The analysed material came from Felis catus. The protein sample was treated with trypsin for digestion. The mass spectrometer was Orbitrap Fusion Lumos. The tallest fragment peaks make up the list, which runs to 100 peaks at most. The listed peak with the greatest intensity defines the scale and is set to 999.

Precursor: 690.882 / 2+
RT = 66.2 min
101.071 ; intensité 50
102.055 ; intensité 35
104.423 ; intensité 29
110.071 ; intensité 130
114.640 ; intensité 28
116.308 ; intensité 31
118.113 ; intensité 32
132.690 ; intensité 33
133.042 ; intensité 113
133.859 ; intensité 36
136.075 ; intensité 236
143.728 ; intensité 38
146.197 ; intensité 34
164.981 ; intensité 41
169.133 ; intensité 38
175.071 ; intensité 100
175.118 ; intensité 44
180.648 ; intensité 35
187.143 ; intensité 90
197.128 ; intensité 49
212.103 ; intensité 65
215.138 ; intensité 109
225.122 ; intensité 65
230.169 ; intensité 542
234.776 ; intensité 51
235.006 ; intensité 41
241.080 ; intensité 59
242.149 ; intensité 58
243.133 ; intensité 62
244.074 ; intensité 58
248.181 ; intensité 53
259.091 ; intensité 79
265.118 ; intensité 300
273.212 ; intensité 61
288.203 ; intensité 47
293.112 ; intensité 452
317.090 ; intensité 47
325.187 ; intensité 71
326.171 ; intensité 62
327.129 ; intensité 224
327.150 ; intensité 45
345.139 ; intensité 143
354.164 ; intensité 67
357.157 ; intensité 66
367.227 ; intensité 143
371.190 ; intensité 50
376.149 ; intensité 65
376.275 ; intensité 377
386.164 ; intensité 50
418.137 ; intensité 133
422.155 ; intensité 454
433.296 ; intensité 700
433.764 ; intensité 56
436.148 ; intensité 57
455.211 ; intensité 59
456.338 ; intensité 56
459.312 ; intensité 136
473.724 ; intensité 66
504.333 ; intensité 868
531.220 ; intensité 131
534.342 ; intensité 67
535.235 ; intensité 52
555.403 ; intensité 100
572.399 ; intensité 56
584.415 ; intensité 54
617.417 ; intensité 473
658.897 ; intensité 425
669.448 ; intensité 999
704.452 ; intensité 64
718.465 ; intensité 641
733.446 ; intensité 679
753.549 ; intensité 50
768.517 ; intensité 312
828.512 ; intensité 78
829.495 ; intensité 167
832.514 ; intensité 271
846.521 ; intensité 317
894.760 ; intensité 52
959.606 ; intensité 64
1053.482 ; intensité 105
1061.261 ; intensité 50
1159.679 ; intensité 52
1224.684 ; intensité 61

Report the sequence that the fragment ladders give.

Neutral precursor mass: 1379.749 Da, from m/z 690.882 at charge 2+.

In the y series, reading runs from the C-terminus and begins at water plus a proton (19.018):
y1 376.275: +357.257 = K(+229.16)
y2 433.296: +57.021 = G
y3 504.333: +71.037 = A
y4 617.417: +113.084 = L/I
y5 718.465: +101.048 = T
y6 846.521: +128.056 = Q
y7 959.606: +113.085 = L/I
Delta mass, final y ion to intact peptide (MH+): 421.15 = a gap, left open

b ladder (N-terminus first), start = proton (1.007):
b2 293.112: +292.105 = perhaps E + Y (order unknown)
b3 422.155: +129.043 = E
b4 535.235: +113.080 = L/I

Result: [gap 292.105]ELQTLAGK[+229.1629], incomplete where a mass is shown. Each L may be isoleucine.

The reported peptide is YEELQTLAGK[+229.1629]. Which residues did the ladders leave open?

292.105 Da is YE, whose residues add up to 292.106.
The peptide's calculated mass is 1379.750 Da.

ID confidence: very high
Ion assignments: y1 +K[+229.1629] (376.275); y2 +G (433.296); y3 +A (504.333); y4 +L (617.417); y5 +T (718.465); y6 +Q (846.521); y7 +L (959.606); b2 +YE (293.112); b3 +E (422.155); b4 +L (535.235); y6-H2O (828.512); y6-NH3 (829.495); a2 (265.118); internal TL-CO (187.143); internal TL-H2O (197.128); internal TL (215.138); internal EL-H2O (225.122); internal EE-H2O (241.080); internal LQ (242.149); internal EL (243.133); internal EE (259.091); internal ELQ (371.190); Imm-Q (101.071); Imm-E (102.055); Imm-Y (136.075); tag ion (230.169)